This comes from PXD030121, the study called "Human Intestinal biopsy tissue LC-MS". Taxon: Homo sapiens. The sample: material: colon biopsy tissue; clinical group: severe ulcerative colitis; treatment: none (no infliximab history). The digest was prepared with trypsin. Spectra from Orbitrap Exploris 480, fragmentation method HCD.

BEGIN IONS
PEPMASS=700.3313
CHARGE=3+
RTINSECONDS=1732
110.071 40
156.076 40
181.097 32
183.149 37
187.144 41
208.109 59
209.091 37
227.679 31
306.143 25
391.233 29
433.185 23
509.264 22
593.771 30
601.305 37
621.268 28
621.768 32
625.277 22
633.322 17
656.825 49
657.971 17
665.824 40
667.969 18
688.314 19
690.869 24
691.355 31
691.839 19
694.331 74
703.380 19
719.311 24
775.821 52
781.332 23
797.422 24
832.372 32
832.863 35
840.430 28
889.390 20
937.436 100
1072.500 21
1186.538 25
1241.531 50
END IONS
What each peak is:
  110.071 imm. H
  156.076 y1
  208.109 b2-H2O
  209.091 b2-NH3
  306.143 b3-NH3
  433.185 y4
  621.268 y12 2+
  621.768 y12 2+ M+1
  694.331 prec-H2O 3+
  703.380 b7-H2O
  775.821 y15 2+
  781.332 y8
  832.372 y16 2+
  840.430 b8-H2O
  937.436 y18 2+
  1241.531 y12
Proposed peptides:
- QPPLLGDHPAEYGGPHGGYH	very likely
Mods: none | Molecular formula: C95H131N27O28 | Precursor error: +3.0 ppm | Explained intensity: 50% | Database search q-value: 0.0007 | Protein's organism: Homo sapiens | Precursor neutral mass: 2097.972 Da | Cleavage: one end was not made by the enzyme